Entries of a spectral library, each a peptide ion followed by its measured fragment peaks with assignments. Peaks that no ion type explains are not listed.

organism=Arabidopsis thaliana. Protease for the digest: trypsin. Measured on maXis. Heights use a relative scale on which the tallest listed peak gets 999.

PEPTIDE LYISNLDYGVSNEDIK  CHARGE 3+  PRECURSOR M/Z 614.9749
249.163   191 (a2)
260.195   201 (y2)
277.157   438 (b2)
430.194   210 (int(SNLD))
446.150   189 (int(SNED))
459.264   169 (b4-H2O)
504.269   155 (y4)
618.304   266 (y5)
687.336   128 (y6-H2O)
704.399   162 (b6)
705.338   999 (y6)
819.434   256 (b7)
861.431   879 (y8)
Reliability: 99%